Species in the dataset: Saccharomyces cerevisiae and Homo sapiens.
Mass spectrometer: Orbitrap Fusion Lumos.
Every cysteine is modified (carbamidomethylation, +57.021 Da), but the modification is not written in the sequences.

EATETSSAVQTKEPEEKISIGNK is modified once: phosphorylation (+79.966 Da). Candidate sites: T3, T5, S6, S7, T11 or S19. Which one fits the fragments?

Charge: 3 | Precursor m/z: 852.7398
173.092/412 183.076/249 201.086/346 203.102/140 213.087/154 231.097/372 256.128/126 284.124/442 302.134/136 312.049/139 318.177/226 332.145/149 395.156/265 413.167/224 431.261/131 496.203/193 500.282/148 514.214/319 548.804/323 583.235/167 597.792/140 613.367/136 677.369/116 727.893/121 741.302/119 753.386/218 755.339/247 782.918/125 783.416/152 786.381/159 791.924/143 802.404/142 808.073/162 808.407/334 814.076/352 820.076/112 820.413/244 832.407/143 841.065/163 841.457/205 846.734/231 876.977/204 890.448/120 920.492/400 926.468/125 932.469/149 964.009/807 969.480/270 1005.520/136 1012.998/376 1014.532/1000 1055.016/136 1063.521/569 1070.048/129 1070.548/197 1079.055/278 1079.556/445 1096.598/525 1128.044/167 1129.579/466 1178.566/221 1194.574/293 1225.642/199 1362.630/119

Modified at S19: EATETSSAVQTKEPEEKIS(ph)IGNK. A fit to y10^2+ at 597.792, y10 at 1194.574 and b13 at 1362.630 is obtained with S19 and not with T11. Take y10^2+ at 597.792, y15^2+ at 890.448 and y10 at 1194.574: this evidence fits S19 and not S7. y10^2+ at 597.792, y17^2+ at 969.480 and y10 at 1194.574: consistent with S19, not with S6.

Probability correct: 99%
Interpreted peaks: y3 (318.177) | y4 (431.261) | y10 (1194.574) | y10^2+ (597.792) | y15^2+ (890.448) | y17^2+ (969.480) | y18^2+ (1012.998) | y20^2+ (1128.044) | y21^2+ (1178.566) | b2 (201.086) | b3 (302.134) | b13 (1362.630) | y5-98 (500.282) | y6-98 (613.367) | y10-98 (1096.598) | y10-98^2+ (548.804) | y11-98 (1225.642) | y12-98^2+ (677.369) | y13-98^2+ (727.893) | y14-98^2+ (791.924) | y14-17^2+ (832.407) | y15-98^2+ (841.457) | y16-98^2+ (876.977) | y17-98^2+ (920.492) | y18-98^2+ (964.009) | y19-17^2+ (1055.016) | y20-98^2+ (1079.055) | y21-98^2+ (1129.579) | b2-18 (183.076) | b3-18 (284.124) | b4-18 (413.167) | b5-18 (514.214) | a2 (173.092) | p-98^3+ (820.076) | p-18^3+ (846.734) | TE-28 internal (203.102) | TE-18 internal (213.087) | TE internal (231.097) | TET internal (332.145) | p-98^3+ isotope (820.413) | y20-98^2+ isotope (1079.556)